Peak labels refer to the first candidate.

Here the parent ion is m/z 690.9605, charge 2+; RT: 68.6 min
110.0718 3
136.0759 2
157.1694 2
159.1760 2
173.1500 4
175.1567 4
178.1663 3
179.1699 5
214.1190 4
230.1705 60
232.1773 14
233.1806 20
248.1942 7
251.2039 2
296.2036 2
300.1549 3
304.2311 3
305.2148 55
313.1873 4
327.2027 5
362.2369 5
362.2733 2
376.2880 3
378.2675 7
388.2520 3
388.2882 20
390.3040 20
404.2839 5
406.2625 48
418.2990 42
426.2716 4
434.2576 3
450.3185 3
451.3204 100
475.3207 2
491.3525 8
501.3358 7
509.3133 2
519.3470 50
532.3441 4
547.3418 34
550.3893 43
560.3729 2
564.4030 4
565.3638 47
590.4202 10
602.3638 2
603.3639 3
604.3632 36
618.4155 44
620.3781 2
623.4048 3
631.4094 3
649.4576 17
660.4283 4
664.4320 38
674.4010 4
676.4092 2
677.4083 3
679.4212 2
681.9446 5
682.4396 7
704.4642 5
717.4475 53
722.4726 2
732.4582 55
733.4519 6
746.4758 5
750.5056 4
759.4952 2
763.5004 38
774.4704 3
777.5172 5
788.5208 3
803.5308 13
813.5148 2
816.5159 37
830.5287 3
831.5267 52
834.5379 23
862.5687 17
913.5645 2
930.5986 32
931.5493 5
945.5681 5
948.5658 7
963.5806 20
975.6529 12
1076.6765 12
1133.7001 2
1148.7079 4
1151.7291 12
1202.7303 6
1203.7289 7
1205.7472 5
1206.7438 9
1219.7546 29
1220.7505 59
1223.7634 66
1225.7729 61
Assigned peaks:
451.3204	y1 +K[TMTpro]
550.3893	y2 +V
649.4576	y3 +V
763.5004	y4 +N
862.5687	y5 +V
975.6529	y6 +L
406.2625	b1 +[TMTpro]-T
519.3470	b2 +L
618.4155	b3 +V
732.4582	b4 +N
831.5267	b5 +V
930.5986	b6 +V
746.4758	y4-NH3
501.3358	b2-H2O
813.5148	b5-H2O
913.5645	b6-NH3
378.2675	a1
491.3525	a2
590.4202	a3
704.4642	a4
803.5308	a5
682.4396	parent-NH3++
313.1873	int(VNV)
327.2027	int(LVN)
426.2716	int(LVNV)
305.2148	tag ion
Candidate peptides:
- [TMTpro]-TLVNVVK[TMTpro] 99%
Mods: a TMTpro tag on the N-terminus and a TMTpro tag on K7
Molecular formula: C51[13C]14H115N11[15N]4O16
Mass error: +4.9 ppm
Explained intensity: 41%
Bond coverage: 6 of 6
Taxon: Homo sapiens
Measured neutral mass: 1379.906 Da
Stretches of unproven order: none
Probably co-isolated: [TMTpro]-LEGIVNK[TMTpro], 2+, precursor 690.94. Ions: b2 547.3418, y2 565.3638, b3 604.3632, y3 664.4320, b4 717.4475, y4 777.5172, b5 816.5159, y5 834.5379, y6 963.5806

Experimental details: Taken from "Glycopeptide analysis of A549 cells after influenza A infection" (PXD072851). Sample details: organism: Homo sapiens; influenza A virus; strain: A549; material: cells; fraction: F14. Digestion protease: trypsin. Spectra were acquired by HCD fragmentation.